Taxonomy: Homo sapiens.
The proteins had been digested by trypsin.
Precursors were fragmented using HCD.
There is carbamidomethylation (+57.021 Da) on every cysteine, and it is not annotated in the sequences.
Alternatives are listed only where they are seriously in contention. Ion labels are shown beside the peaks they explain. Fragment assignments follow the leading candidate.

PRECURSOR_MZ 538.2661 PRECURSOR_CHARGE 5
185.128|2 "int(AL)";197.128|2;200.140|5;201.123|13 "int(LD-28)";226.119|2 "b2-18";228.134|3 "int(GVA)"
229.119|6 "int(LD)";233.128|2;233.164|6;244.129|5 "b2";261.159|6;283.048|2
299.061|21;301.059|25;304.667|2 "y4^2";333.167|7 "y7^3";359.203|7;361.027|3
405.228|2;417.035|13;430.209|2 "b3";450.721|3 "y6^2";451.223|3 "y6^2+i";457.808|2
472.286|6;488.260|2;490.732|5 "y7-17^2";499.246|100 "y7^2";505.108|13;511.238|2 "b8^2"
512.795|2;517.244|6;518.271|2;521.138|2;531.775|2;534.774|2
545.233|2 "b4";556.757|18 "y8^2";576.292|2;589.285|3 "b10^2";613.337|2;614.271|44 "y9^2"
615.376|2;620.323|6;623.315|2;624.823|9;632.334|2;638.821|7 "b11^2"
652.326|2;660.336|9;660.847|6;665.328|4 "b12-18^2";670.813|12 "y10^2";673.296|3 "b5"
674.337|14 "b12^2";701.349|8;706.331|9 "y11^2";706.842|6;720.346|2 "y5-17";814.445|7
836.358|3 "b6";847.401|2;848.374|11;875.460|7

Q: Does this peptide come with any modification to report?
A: No reportable modification.

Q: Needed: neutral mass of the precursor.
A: From (m/z − 1.00728) × 5 we get 2686.294 Da.

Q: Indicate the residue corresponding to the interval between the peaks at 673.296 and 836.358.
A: The peaks are 163.062 apart, matching tyrosine (Y) with residue mass 163.063.

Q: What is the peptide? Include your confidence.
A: DKWDQYKGVGVALDDPYENYRR
Assignment confidence: very strong

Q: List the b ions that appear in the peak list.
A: b2, b3, b4, b5, b6, b8, b10, b11 and b12.

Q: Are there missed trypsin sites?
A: 3 altogether: after K2, K7 and R21.